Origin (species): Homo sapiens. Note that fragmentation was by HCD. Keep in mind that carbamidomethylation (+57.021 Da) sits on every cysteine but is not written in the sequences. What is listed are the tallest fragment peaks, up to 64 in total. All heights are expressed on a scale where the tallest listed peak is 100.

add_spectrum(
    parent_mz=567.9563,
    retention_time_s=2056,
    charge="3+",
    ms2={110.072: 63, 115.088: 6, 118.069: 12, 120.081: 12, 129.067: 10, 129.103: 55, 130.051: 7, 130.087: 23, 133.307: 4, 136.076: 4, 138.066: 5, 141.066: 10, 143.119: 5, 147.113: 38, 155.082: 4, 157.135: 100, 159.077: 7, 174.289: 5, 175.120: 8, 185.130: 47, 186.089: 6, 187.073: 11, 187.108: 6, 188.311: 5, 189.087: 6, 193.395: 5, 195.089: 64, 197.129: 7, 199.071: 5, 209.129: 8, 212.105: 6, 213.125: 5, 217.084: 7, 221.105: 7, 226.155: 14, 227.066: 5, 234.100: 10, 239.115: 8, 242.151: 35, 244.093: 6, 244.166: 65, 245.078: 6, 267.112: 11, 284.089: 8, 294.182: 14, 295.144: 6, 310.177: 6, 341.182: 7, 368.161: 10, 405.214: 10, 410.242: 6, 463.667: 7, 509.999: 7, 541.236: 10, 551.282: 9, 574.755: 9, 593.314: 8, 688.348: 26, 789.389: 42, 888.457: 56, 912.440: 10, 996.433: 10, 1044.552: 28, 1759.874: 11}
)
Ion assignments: imm H (110.072), imm F (120.081), int(AG) (129.067), y1-H2O (129.103), y1-NH3 (130.087), int(TG-H2O) (141.066), y1 (147.113), a2 (157.135), int(TG) (159.077), b2 (185.130), int(GE) (187.073), int(DT-CO) (189.087), int(DT-H2O) (199.071), int(DT) (217.084), int(TH-H2O) (221.105), int(ED-H2O) (227.066), int(TH) (239.115), int(LAG) (242.151), int(ED) (245.078), int(HE) (267.112), y2 (294.182), y3-NH3 (405.214), y4 (551.282), y5 (688.348), y6 (789.389), y7 (888.457), y9 (1044.552)
Best candidate: ALAGEDTGVVTHEQFK
Estimated confidence: very strong
Modifications: none
Precursor mass error: +5.9 ppm
Share of listed intensity explained: 63%
Protein match: Serine/threonine-protein kinase PAK 6 (PAK6, Q9NQU5)
Precursor neutral mass: 1700.847 Da